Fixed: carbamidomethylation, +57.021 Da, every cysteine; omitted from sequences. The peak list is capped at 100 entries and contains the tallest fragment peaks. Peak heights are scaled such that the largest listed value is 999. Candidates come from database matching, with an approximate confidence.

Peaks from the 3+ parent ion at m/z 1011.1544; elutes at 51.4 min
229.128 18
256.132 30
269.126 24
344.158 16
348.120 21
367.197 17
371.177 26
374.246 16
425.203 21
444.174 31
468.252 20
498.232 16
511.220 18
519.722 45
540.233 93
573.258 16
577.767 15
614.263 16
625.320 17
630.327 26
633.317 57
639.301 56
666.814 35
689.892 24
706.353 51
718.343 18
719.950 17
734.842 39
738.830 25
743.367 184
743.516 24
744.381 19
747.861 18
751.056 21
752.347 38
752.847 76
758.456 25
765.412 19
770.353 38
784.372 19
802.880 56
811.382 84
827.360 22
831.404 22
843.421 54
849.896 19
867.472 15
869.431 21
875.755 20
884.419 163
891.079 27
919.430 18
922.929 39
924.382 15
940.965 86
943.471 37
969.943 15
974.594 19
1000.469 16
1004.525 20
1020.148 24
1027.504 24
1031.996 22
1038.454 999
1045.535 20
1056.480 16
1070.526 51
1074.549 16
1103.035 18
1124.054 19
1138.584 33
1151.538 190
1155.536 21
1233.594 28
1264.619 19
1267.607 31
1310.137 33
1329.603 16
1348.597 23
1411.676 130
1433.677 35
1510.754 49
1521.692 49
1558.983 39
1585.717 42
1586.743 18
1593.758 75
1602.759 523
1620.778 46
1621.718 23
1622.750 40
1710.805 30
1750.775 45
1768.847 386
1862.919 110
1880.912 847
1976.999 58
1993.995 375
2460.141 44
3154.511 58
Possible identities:
1) GAGASATGGIGGNVYNSSVFLLPNGMVDYDK [very strong]
Formula: C132H203N35O45S
Mass error: +0.7 ppm
Residues whose order the peaks leave open: G1-S5, A6-G8, G9-I10, G11-V14, N16-S18, P23-N24, Y29-K31
Assignments: [(1038.454, "y9"), (1880.912, "b21"), (1602.759, "b19-H2O"), (1993.995, "b22"), (1151.538, "y10"), (743.367, "b10"), (1411.676, "y12"), (1862.919, "b21-H2O"), (540.233, "y4"), (1976.999, "b22-NH3"), (639.301, "y5"), (1070.526, "b14"), (706.353, "y12^2"), (1510.754, "y13"), (1521.692, "b18"), (1620.778, "b19"), (1750.775, "b20-NH3"), (519.722, "y9^2"), (770.353, "y6"), (1233.594, "b15"), (269.126, "int(PNG)"), (827.360, "y7"), (425.203, "y3"), (1264.619, "y11"), (511.220, "y9-NH3^2"), (573.258, "b8"), (498.232, "b7-H2O"), (344.158, "b5"), (1329.603, "b16-H2O"), (614.263, "int(PNGMVD)"), (374.246, "int(FLL)"), (924.382, "y8-NH3")]

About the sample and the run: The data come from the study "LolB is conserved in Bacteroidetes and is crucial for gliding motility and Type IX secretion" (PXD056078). Sample origin: Flavobacterium johnsoniae. Digest: trypsin. The instrument in this experiment was timsTOF Pro.